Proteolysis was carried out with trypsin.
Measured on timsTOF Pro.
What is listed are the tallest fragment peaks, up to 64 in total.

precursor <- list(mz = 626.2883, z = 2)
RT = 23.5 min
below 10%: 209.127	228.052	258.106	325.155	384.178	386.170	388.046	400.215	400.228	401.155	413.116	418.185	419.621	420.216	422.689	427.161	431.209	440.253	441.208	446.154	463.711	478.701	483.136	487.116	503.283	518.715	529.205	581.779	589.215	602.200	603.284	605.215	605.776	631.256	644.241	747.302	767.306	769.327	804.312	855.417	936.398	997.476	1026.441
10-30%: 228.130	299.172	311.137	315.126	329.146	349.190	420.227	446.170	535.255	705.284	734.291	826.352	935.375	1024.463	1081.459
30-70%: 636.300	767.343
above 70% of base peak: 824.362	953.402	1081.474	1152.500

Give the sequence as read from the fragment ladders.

The precursor at m/z 626.2883 with charge 2+ has a neutral mass of 1250.562 Da.

y-ion ladder, read starting at the C-terminus, from H2O plus a proton (19.018):
y ion 349.190: +330.172 = residues not identified by this step
y ion 420.227: +71.037 = A
y ion 535.255: +115.028 = D
y ion 636.300: +101.045 = T
y ion 767.343: +131.043 = M
y ion 824.362: +57.019 = G
y ion 953.402: +129.040 = E
y ion 1081.459: +128.057 = maybe Q, or A + G; order not shown
y ion 1152.500: +71.041 = A
Last y ion to whole peptide (MH+): 99.07 = V

The b ions, taken from the N-terminus, build up from a proton (1.007):
b ion 228.130: +227.123 = maybe A + R, or L/I + N, or Q + V; order not shown
b ion 299.172: +71.042 = A

b 228.130 plus y 1081.459 differs from the neutral mass plus two protons by 57.01 = G

That gives VAGAEGMTDA[330.172]; these steps do not settle the rest.

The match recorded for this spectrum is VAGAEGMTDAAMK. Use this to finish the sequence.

The gap of 330.172 is AMK, calculated 330.173.
Calculated mass 1250.564 Da; observed 1250.562 Da.

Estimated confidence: almost certain
Identified fragments:
m/z 349.190: y3+
m/z 420.227: y4+
m/z 535.255: y5+
m/z 636.300: y6+
m/z 767.343: y7+
m/z 384.178: y7++
m/z 824.362: y8+
m/z 953.402: y9+
m/z 1081.459: y11+
m/z 1152.500: y12+
m/z 228.130: b3+
m/z 299.172: b4+
m/z 258.106: int GAE
m/z 329.146: int AGAE